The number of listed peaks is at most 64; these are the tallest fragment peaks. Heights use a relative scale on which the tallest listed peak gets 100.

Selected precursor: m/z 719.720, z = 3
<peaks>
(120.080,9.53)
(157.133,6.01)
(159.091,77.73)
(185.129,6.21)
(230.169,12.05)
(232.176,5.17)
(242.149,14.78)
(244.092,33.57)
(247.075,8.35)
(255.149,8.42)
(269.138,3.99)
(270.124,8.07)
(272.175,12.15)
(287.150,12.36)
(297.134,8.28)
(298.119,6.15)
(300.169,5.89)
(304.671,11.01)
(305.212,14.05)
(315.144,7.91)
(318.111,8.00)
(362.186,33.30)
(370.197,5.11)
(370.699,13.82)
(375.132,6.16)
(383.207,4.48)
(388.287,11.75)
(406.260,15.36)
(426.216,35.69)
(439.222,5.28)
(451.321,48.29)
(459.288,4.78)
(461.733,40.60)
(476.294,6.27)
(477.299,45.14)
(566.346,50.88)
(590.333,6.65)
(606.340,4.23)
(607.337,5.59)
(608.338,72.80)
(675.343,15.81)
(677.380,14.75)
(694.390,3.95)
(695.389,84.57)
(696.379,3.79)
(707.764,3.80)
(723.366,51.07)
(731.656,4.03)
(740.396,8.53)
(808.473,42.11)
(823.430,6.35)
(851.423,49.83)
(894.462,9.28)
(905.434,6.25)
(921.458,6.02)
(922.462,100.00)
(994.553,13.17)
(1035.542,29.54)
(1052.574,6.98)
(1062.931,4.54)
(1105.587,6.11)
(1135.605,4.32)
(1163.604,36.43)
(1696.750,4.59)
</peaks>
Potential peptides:
1. [TMTpro]-TAMDQALQWLEDK[TMTpro] (99%)
Cleavages seen: 12 of 12
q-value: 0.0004
Stretches of unproven order: none
Assigned peaks:
y1	451.321
y2	566.346
y3	695.389
y4	808.473
y5	994.553
b1	406.260
b2	477.299
b3	608.338
b4	723.366
b5	851.423
b6	922.462
b7	1035.542
b8	1163.604
y3-18	677.380
y6-17	1105.587
b2-18	459.288
b3-18	590.333
b6-17	905.434
a5	823.430
a6	894.462
a8	1135.605
internal-AL-28	157.133
internal-AL	185.129
internal-LQ	242.149
internal-DQ	244.092
internal-MD	247.075
internal-WL-28	272.175
internal-QW-28	287.150
internal-WL	300.169
internal-QW	315.144
internal-AMD	318.111
internal-MDQ	375.132
immonium W	159.091
whole tag	305.212

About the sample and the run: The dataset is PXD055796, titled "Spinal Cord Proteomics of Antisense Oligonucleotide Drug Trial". Taxon: Homo sapiens. The sample: run type: fraction series; material: spinal cord tissue; extract: high-pH reversed-phase peptide fraction; fraction: 86. The proteins underwent trypsin digestion. MS/MS on Orbitrap Astral, fragmentation by HCD.